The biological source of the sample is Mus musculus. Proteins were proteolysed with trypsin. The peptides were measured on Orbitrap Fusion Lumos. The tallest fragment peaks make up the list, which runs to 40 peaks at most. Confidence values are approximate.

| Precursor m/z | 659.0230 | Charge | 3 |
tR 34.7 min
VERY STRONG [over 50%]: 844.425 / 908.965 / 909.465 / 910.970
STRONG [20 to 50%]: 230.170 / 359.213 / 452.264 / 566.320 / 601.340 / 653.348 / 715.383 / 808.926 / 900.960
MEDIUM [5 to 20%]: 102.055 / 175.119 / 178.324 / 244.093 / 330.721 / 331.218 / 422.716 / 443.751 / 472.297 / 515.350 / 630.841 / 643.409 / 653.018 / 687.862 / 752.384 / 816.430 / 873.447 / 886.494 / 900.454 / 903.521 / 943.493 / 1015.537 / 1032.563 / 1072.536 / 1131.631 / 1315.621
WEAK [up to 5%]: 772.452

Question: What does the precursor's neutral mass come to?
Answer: It comes to 1974.047 Da, via (m/z − 1.00728) × 3.

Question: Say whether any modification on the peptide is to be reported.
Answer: Yes, modified as follows: a TMT 6/10/11-plex tag on the N-terminus and a TMT 6/10/11-plex tag on K11.

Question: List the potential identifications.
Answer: [TMT6plex]-ELENEVENEQK[TMT6plex]R
Chance of being right: 99%

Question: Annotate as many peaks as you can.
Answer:
175.12,y1
330.72,y3(2+)
903.52,y5
452.26,y5(2+)
1032.56,y6
1131.63,y7
566.32,y7(2+)
630.84,y8(2+)
687.86,y9(2+)
752.38,y10(2+)
808.93,y11(2+)
359.21,b1
472.30,b2
601.34,b3
715.38,b4
844.43,b5
943.49,b6
1072.54,b7
1315.62,b9
515.35,y2-17
643.41,y3-17
772.45,y4-17
886.49,y5-17
443.75,y5-17(2+)
1015.54,y6-17
331.22,a1
816.43,a5
653.02,precursor-18(3+)
653.35,precursor-17(3+)
244.09,int EN
102.06,E immonium
230.17,whole tag